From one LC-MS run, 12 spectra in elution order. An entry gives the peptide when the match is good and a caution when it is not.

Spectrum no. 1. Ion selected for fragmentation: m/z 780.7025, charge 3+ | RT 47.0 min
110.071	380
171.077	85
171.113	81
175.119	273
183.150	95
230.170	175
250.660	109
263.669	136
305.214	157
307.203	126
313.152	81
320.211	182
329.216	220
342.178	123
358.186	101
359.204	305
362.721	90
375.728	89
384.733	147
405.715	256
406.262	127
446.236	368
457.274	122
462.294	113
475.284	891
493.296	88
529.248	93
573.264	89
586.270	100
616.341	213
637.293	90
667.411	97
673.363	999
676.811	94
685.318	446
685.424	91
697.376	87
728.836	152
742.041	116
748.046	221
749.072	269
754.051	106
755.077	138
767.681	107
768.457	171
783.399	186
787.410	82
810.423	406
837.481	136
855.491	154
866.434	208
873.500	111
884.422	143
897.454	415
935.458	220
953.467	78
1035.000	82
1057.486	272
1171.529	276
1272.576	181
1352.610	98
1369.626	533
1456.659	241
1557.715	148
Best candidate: (tmtpro)-TS(ph)PLTSPTNC(cam)SHGGLSPSR (99%)
Chemical formula: C87[13C]7H156N27[15N]2O36PS
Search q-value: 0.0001
Fragment ions:
673.363,y(7)
475.284,b(2)-98
1369.626,y(13)
685.318,y(13)^2
897.454,y(9)
810.423,y(8)
110.071,imm(H)
446.236,y(4)
359.204,y(3)
1171.529,y(11)
175.119,y(1)
1057.486,y(10)
405.715,y(8)^2
1456.659,y(14)
748.046,parent-98^3
616.341,y(6)
866.434,b(5)-18
783.399,b(4)
1272.576,y(12)
305.214,cleaved tag
728.836,y(14)^2
1557.715,y(15)
884.422,y(17)^2
406.262,b(1)
342.178,y(3)-17
873.500,b(6)-98
586.270,y(11)^2
1352.610,y(13)-17
676.811,y(13)-17^2
529.248,y(10)^2
685.424,b(4)-98
573.264,b(2)
313.152,int. PTN
171.113,int. GL
953.467,b(6)-18

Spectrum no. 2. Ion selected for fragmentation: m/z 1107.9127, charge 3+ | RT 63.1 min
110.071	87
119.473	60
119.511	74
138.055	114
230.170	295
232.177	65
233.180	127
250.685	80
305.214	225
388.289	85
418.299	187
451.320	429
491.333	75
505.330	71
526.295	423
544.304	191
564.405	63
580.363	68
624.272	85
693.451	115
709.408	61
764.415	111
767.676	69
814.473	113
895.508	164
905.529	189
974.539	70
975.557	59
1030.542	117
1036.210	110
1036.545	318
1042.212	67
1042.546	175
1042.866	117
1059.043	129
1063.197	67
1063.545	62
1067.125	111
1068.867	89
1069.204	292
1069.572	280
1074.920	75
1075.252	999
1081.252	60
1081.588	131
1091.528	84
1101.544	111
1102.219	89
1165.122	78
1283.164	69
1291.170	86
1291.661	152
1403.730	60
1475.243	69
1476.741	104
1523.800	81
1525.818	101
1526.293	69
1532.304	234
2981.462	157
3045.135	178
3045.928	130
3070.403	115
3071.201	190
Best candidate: (tmtpro)-LSS(ph)GSEEDK(tmtpro)K(tmtpro)EEDSDEIK(tmtpro) (50%); or (tmtpro)-LSSGS(ph)EEDK(tmtpro)K(tmtpro)EEDSDEIK(tmtpro) (35%)
The peaks do not settle the modification site.
Fragment ions for the leading candidate:
1075.252,parent-98^3
451.320,y(1)
305.214,cleaved tag
418.299,b(1)
895.508,y(5)
693.451,y(3)
1067.125,y(10)^2
1091.528,b(8)-98
1165.122,b(13)-98^2
505.330,b(2)
564.405,y(2)
1403.730,y(17)-98^2

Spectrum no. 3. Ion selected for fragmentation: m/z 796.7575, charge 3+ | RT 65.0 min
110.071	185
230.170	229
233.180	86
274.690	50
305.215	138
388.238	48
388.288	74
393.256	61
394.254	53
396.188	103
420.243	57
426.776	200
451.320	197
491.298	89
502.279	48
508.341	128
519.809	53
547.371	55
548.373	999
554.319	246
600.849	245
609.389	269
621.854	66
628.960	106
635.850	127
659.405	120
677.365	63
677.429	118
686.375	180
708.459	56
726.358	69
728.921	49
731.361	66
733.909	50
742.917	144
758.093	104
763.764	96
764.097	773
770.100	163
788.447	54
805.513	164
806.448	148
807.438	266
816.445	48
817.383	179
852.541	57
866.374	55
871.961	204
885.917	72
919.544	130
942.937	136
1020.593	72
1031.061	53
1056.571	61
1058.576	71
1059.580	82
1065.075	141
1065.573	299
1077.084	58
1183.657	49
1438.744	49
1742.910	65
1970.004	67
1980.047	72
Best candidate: (tmtpro)-K(tmtpro)DEGS(ph)YTLEEPK(tmtpro) (99%)
Chemical formula: C84[13C]21H170N17[15N]6O36P
Fragment ions:
548.373,y(2)
764.097,parent-98^3
807.438,b(9)-98^2
554.319,b(5)-98^2
871.961,b(10)-98^2
426.776,b(2)^2
451.320,y(1)
686.375,b(7)-98^2
742.917,b(8)-98^2
305.215,cleaved tag
919.544,y(5)
635.850,b(6)-98^2
659.405,y(3)-18
491.298,b(3)^2
1020.593,y(6)
726.358,b(7)-18^2
1742.910,b(10)-98
852.541,b(2)
788.447,y(4)-18
519.809,b(4)^2
274.690,y(2)^2
1438.744,y(10)-98
1183.657,y(7)

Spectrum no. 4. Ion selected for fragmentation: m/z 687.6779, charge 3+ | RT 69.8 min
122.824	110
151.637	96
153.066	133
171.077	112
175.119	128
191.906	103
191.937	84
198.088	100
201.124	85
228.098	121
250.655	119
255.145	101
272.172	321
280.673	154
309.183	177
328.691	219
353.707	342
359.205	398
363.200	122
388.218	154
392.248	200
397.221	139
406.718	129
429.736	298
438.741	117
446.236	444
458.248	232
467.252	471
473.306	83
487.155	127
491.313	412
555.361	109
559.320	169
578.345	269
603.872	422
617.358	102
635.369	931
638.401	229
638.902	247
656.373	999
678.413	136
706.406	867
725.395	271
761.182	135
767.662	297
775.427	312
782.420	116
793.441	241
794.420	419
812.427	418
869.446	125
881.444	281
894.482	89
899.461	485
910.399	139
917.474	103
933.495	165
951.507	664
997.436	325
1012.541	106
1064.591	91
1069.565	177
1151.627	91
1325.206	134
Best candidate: (tmtpro)-SVSGASTGLSSS(ph)PLSSPR (99%)
Chemical formula: C76[13C]7H143N22[15N]2O34P
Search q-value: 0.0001
Fragment ions:
656.373,y(6)
635.369,b(4)
706.406,b(5)
951.507,b(8)
899.461,y(9)-98
446.236,y(4)
812.427,y(8)-98
491.313,b(2)
359.205,y(3)
997.436,y(9)
272.172,y(2)
775.427,b(6)-18
725.395,y(7)-98
578.345,b(3)
793.441,b(6)
328.691,y(6)^2
392.248,b(1)
1069.565,y(11)-98
559.320,y(5)
933.495,b(8)-18
910.399,y(8)
678.413,a(5)
406.718,y(8)-98^2
175.119,y(1)
363.200,y(7)-98^2
1012.541,y(10)-98
617.358,b(4)-18
255.145,y(2)-17
1151.627,b(10)
1064.591,b(9)
894.482,b(7)
201.124,int. LS
473.306,b(2)-18

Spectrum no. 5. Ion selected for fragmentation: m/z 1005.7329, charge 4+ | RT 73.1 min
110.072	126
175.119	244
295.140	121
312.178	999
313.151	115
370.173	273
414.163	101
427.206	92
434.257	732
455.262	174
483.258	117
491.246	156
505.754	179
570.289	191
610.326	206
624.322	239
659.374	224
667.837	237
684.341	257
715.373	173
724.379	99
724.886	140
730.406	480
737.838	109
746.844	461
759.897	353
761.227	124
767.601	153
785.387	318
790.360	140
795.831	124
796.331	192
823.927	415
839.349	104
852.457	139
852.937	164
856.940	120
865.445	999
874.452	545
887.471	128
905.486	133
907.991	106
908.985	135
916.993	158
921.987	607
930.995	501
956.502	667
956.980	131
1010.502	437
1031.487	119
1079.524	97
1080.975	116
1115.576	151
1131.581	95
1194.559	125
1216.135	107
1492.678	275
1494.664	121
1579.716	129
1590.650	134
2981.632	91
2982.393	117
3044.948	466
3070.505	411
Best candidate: (tmtpro)-EPQAPEPGHSLAQTIPSQGISPGGSDS(ph)PQTGSLDHR (98%)
Chemical formula: C160[13C]7H265N48[15N]2O63P
Fragment ions:
312.178,y(2)
865.445,b(14)-18^2
434.257,b(1)
956.502,b(6)
921.987,b(15)-18^2
874.452,b(14)^2
930.995,b(15)^2
730.406,b(4)
746.844,y(15)-98^2
1010.502,y(9)
823.927,b(13)^2
759.897,b(12)^2
785.387,y(7)
1492.678,y(15)-98
370.173,int. PSQG
684.341,y(6)
175.119,y(1)
624.322,b(9)^2
667.837,b(10)^2
659.374,b(3)
796.331,y(15)^2 iso1
570.289,int. PSQGIS
505.754,y(9)^2
715.373,b(11)-18^2
1115.576,b(19)^2
790.360,y(16)-98^2
724.886,b(11)^2 iso1
1590.650,y(15)
1579.716,y(16)-98
110.072,imm(H)
1194.559,y(11)-98
795.831,y(15)^2
295.140,int. PSQ-18
1031.487,y(21)-98^2
483.258,int. PSQGI
313.151,int. PSQ
839.349,y(16)^2
414.163,int. PGGSD
724.379,b(11)^2
1079.524,y(10)-98
427.206,y(3)

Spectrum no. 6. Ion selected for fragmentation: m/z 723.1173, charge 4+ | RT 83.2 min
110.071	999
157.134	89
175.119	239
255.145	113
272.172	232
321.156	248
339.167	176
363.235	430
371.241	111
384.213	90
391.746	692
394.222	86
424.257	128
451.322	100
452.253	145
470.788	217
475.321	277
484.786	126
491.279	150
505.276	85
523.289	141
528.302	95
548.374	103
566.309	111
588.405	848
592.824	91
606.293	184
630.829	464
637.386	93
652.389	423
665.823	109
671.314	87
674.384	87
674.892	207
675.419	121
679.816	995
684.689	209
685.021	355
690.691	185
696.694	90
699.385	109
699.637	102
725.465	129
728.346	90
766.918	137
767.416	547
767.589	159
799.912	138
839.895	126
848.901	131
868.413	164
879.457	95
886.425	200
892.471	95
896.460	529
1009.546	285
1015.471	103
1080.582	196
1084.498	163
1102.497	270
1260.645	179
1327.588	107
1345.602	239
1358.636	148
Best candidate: (tmtpro)-RQES(ph)GSSLEPPSGLALEDGAHVLR (80%); or (tmtpro)-RQESGS(ph)SLEPPSGLALEDGAHVLR (5%)
The peaks do not settle the modification site.
Fragment ions for the leading candidate:
110.071,imm(H)
679.816,b(9)^2
767.416,y(7)
896.460,y(8)
630.829,b(9)-98^2
652.389,y(6)
1009.546,y(9)
175.119,y(1)
1080.582,y(10)
606.293,b(8)-18^2
1260.645,b(9)-98
339.167,int. PPSG
1358.636,b(9)
452.253,int. PPSGL
523.289,int. PPSGLA
799.912,b(13)-98^2
848.901,b(13)^2
839.895,b(13)-18^2
566.309,b(8)-98^2
728.346,b(10)^2
384.213,y(7)^2
394.222,b(4)-98^2
505.276,y(9)^2

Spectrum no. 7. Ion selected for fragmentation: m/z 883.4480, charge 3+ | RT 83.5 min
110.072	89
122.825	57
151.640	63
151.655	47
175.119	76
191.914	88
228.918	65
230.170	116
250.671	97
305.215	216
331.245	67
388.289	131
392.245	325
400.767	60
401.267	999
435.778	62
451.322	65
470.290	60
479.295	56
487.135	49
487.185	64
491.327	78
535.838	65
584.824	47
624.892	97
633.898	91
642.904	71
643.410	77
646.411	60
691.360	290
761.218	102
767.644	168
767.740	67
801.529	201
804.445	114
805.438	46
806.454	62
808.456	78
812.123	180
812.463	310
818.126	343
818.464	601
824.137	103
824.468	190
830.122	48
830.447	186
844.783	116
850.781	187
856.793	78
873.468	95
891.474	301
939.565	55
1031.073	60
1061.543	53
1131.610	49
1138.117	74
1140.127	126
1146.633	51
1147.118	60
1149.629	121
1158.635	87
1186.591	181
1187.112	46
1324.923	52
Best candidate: (tmtpro)-SPSDLSPES(ph)PVLSS(ph)PPK(tmtpro)R (95%)
Chemical formula: C97[13C]14H186N24[15N]4O41P2
Fragment ions:
401.267,y(4)^2
392.245,b(1)
891.474,b(6)
691.360,b(4)
305.215,cleaved tag
801.529,y(4)
850.781,parent-98^3
830.447,y(12)-98^2
1186.591,b(9)-98
804.445,b(5)
873.468,b(6)-18
633.898,y(9)-98^2
175.119,y(1)
535.838,y(7)-98^2
435.778,y(5)-98^2
479.295,y(6)-98^2
584.824,y(7)^2

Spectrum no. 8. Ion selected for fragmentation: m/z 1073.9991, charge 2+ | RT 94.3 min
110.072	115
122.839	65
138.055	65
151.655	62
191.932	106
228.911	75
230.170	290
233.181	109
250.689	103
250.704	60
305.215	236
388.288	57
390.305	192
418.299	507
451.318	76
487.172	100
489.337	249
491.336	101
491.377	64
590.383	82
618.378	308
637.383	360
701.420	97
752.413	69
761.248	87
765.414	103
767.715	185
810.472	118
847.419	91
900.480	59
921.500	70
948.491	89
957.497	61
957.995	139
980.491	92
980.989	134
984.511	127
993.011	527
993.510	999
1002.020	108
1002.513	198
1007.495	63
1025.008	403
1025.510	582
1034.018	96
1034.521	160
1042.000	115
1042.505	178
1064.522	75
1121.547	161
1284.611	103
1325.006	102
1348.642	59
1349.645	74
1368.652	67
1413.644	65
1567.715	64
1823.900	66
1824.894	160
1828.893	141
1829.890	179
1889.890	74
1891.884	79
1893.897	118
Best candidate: (tmtpro)-LAEM(ox)YGGGES(ph)DK(tmtpro)DA (99%)
Chemical formula: C75[13C]14H142N17[15N]4O35PS
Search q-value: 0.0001
Fragment ions:
1025.510,parent-98^2 iso1
418.299,b(1)
1025.008,parent-98^2
637.383,y(3)
618.378,b(3)
489.337,b(2)
305.215,cleaved tag
390.305,a(1)
1042.505,parent-64^2 iso1
1121.547,y(9)-98
980.989,b(13)-98^2 iso1
1042.000,parent-64^2
765.414,b(4)
1284.611,y(10)-98
701.420,b(4)-64
980.491,b(13)-98^2
590.383,a(3)
1064.522,y(8)-98
921.500,b(6)-64
752.413,y(4)
1007.495,y(7)-98

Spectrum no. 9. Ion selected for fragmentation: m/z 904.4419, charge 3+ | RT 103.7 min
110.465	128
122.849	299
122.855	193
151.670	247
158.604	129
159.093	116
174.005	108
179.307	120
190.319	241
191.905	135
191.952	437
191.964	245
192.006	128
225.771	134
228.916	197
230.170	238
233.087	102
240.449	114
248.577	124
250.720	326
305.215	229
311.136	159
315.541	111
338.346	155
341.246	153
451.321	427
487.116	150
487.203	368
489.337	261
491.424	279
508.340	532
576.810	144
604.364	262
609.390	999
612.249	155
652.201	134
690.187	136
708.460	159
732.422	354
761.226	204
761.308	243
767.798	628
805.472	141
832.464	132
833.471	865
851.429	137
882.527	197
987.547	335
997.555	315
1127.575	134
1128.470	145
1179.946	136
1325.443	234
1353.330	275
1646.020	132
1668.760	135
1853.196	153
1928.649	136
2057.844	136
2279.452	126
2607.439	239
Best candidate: (tmtpro)-ALDQTPGSS(ph)MDNLDSSVTGK(tmtpro) (55%); or (tmtpro)-ALDQTPGS(ph)SMDNLDSSVTGK(tmtpro) (40%)
The peaks do not settle the modification site.
Fragment ions for the leading candidate:
609.390,y(3)
833.471,b(5)
508.340,y(2)
451.321,y(1)
732.422,b(4)
987.547,b(7)
997.555,y(7)
604.364,b(3)
489.337,b(2)
305.215,cleaved tag
882.527,y(6)
708.460,y(4)
805.472,a(5)

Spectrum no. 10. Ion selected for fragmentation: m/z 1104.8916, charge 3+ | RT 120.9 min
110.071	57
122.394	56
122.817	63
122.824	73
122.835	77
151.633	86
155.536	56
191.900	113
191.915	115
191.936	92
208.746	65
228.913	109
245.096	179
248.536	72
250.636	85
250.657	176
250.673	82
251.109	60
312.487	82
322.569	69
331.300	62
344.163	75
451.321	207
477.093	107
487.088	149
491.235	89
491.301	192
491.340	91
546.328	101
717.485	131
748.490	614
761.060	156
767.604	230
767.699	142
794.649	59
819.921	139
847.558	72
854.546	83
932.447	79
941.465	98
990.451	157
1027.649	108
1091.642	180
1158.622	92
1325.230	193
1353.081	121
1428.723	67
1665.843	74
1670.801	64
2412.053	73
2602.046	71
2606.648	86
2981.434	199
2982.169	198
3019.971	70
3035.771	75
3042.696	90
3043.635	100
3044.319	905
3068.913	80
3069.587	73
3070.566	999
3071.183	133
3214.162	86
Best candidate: (tmtpro)-LISVHEES(ph)NDLDQDLEPM(ox)VPTVK(tmtpro) (90%)
Chemical formula: C128[13C]14H233N30[15N]4O51PS
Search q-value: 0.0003
Fragment ions:
748.490,y(4)
451.321,y(1)
1091.642,y(7)
990.451,b(14)^2
819.921,b(12)-98^2
717.485,b(4)
1027.649,y(7)-64
546.328,y(7)^2
941.465,b(14)-98^2
854.546,b(5)
344.163,int. PM(ox)V
847.558,y(5)
110.071,imm(H)

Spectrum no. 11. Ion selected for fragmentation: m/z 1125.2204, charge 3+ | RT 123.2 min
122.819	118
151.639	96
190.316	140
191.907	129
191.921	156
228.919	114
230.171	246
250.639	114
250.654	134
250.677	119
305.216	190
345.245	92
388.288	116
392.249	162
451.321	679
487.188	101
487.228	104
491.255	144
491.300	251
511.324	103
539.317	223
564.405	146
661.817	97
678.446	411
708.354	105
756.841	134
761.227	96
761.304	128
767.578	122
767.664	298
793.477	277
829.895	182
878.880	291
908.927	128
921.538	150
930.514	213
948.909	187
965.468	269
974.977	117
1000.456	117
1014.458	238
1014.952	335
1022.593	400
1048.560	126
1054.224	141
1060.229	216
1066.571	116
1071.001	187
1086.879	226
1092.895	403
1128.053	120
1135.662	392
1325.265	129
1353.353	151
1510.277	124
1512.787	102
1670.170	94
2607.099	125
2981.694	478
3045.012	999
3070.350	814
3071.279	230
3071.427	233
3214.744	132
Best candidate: (tmtpro)-SFPS(ph)RS(ph)PSQGDEDSALILTQDNLK(tmtpro) (55%); or (tmtpro)-SFPSRS(ph)PS(ph)QGDEDSALILTQDNLK(tmtpro) (30%); or (tmtpro)-SFPS(ph)RSPS(ph)QGDEDSALILTQDNLK(tmtpro) (10%)
The peaks do not settle the modification site.
Fragment ions for the leading candidate:
451.321,y(1)
678.446,y(3)
1022.593,y(6)
1135.662,y(7)
1014.952,b(16)-98^2 iso1
878.880,b(13)-98^2
793.477,y(4)
1014.458,b(16)-98^2
539.317,b(2)
305.216,cleaved tag
1071.001,b(17)-98^2
392.249,b(1)
921.538,y(5)
564.405,y(2)
756.841,b(11)-98^2
511.324,a(2)

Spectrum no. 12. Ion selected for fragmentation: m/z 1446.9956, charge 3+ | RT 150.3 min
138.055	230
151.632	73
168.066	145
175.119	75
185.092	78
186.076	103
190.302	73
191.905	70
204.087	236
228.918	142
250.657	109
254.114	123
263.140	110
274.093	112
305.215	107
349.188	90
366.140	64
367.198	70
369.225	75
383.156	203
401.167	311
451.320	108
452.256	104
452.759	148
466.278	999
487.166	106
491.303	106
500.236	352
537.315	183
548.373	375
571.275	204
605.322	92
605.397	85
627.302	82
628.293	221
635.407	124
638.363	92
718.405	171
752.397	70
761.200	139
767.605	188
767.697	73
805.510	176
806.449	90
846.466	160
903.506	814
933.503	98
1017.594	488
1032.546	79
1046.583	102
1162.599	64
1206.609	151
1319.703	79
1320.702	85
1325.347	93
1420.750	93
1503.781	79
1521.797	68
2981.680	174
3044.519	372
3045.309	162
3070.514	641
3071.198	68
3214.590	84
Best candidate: (tmtpro)-GDGALQSLC(cam)LTTPTEEAVYC(cam)FYDS(ph)DEEPPATAPPPR (35%); or (tmtpro)-GDGALQSLC(cam)LTTPTEEAVYC(cam)FY(ph)DSDEEPPATAPPPR (25%); or (tmtpro)-GDGALQSLC(cam)LTT(ph)PTEEAVYC(cam)FYDSDEEPPATAPPPR (15%); or (tmtpro)-GDGALQSLC(cam)LTTPTEEAVY(ph)C(cam)FYDSDEEPPATAPPPR (10%)
The peaks do not settle the modification site.
Fragment ions for the leading candidate:
466.278,y(4)
903.506,y(9)
537.315,y(5)
718.405,b(5)
3045.309,b(24)-18
846.466,b(6)
1206.609,b(9)
305.215,cleaved tag
452.256,y(9)^2
1046.583,b(8)
933.503,b(7)
1420.750,b(11)
605.322,b(4)
638.363,y(6)
806.449,y(8)
1320.702,b(10) iso1
627.302,int. PTEEAV
1503.781,b(12)-18
1319.703,b(10)
1032.546,y(10)
369.225,y(3)
175.119,y(1)
367.198,int. PPAT
1521.797,b(12)

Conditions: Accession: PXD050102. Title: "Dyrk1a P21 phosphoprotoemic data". The sample was obtained from Mus musculus. Recorded for this sample: material: whole brain; time: postnatal day 21; extract: phosphopeptide immunoaffinity enrichment. Digest: trypsin. Acquisition details: instrument Orbitrap Fusion, fragmentation HCD.